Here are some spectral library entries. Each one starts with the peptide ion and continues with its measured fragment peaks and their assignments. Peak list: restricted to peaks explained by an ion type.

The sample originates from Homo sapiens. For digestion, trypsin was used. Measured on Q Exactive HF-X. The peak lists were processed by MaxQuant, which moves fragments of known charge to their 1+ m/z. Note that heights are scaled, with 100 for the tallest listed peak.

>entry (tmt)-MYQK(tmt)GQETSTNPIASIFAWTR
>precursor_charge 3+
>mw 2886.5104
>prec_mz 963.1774
m/z	INTENSITY	ion
2887.529	36.3	precursor
1823.943	10.6	b12
1726.889	100.0	b11
1708.870	21.8	b11-H2O
1698.896	14.4	a11
1612.847	19.7	b10
1594.836	16.1	b10-H2O
1584.855	17.3	a10
1564.816	11.1	y14
1511.798	26.0	b9
1483.803	11.9	a9
1463.768	10.7	y13
1424.765	24.6	b8
1396.771	12.4	a8
1323.717	43.8	b7
1295.721	19.2	a7
1275.687	16.2	y11
1194.674	26.1	b6
1166.679	16.8	a6
1161.646	66.8	y10
1064.593	13.7	y9
1009.593	12.9	b4
880.470	24.9	y7
680.353	17.9	y5
652.334	11.9	b3
533.285	10.6	y4
524.276	13.6	b2
361.212	25.7	b1
333.217	16.4	a1
230.171	88.9	intact tag
175.119	29.6	y1
159.092	15.4	immonium W
$$$$
Reliability: 0.99